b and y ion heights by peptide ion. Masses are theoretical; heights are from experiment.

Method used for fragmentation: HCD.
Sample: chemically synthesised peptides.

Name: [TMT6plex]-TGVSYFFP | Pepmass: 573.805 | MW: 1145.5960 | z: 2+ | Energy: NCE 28
M/Z  relative abundance  label
116.071  62  y1
263.139  28  y2
487.308  4  b3
574.340  44  b4
737.403  54  b5
884.472  100  b6
1031.540  54  b7

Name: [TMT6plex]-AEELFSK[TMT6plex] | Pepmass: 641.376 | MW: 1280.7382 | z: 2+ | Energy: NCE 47
M/Z  relative abundance  label
301.207  46  b1
376.276  36  y1
430.250  56  b2
463.308  35  y2
559.292  100  b3
610.376  24  y3
672.377  36  b4
723.460  10  y4
819.445  14  b5
852.503  5  y5
906.477  2  b6
981.545  3  y6

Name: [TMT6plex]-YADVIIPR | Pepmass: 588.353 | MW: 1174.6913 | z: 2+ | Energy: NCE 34
M/Z  relative abundance  label
175.119  21  y1
272.172  34  y2
385.256  5  y3
393.234  18  b1
464.271  7  b2
498.340  6  y4
579.298  99  b3
597.408  100  y5
678.366  44  b4
712.435  7  y6
783.472  18  y7
791.450  58  b5
904.534  32  b6

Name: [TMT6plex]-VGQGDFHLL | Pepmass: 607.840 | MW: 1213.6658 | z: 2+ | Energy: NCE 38
M/Z  relative abundance  label
245.186  4  y2
329.239  7  b1
382.245  6  y3
386.260  3  b2
485.751  28  b7++
514.319  5  b3
529.313  2  y4
542.293  3  b8++
571.340  3  b4
686.367  100  b5
833.435  79  b6
970.494  4  b7

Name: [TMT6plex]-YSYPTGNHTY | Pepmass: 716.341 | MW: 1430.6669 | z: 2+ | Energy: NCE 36
M/Z  relative abundance  label
182.081  6  y1
283.129  7  y2
393.234  18  b1
420.188  6  y3
480.266  39  b2
575.280  10  b8++
591.252  3  y5
625.804  7  b9++
643.329  87  b3
692.300  1  y6
789.353  5  y7
841.429  21  b5
898.451  29  b6
1012.494  100  b7
1039.448  1  y9

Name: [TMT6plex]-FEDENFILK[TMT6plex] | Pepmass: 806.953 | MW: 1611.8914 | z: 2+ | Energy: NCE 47
M/Z  relative abundance  label
376.276  56  y1
377.239  44  b1
489.360  36  y2
506.281  30  b2
602.444  11  y3
621.308  100  b3
749.512  3  y4
750.351  37  b4
864.394  63  b5
1011.462  19  b6
1124.546  3  b7

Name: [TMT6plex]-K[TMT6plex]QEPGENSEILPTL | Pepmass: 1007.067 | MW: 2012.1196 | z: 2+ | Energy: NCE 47
M/Z  relative abundance  label
132.102  14  y1
233.150  100  y2
330.202  45  y3
443.286  2  y4
587.428  84  b1
621.348  68  b7++
664.864  15  b8++
715.487  39  b2
729.385  7  b9++
844.529  43  b3
998.604  5  b5
1127.646  8  b6
1241.689  5  b7
1328.721  2  b8
1457.764  1  b9

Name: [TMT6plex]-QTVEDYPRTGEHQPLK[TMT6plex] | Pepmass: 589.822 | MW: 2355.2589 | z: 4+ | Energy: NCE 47
M/Z  relative abundance  label
293.710  7  y3++
358.229  34  b1
376.276  100  y1
459.276  29  b2
489.360  52  y2
558.345  12  b3
586.413  66  y3
609.819  3  b8++
660.343  2  b9++
687.387  11  b4
688.854  5  b10++
753.375  30  b11++
802.414  49  b5
821.905  3  b12++
965.478  8  b6

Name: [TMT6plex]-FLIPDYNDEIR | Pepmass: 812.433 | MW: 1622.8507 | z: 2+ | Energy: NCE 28
M/Z  relative abundance  label
175.119  20  y1
288.203  44  y2
377.239  40  b1
417.246  35  y3
490.323  61  b2
532.273  2  y4
603.407  100  b3
646.315  2  y5
809.379  46  y6
815.486  35  b5
924.406  1  y7
978.550  2  b6
1021.458  45  y8
1134.543  10  y9
1207.620  7  b8
1247.627  10  y10
1336.662  8  b9

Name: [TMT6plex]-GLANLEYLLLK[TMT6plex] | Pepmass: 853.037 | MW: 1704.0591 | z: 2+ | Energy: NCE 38
M/Z  relative abundance  label
287.192  39  b1
376.276  100  y1
400.276  52  b2
471.313  39  b3
489.360  58  y2
585.356  55  b4
602.444  44  y3
698.440  27  b5
715.528  23  y4
827.482  62  b6
878.591  24  y5
990.546  38  b7
1007.634  14  y6
1103.630  33  b8
1120.718  7  y7
1216.714  21  b9
1234.761  7  y8
1305.798  7  y9
1329.798  10  b10
1418.882  1  y10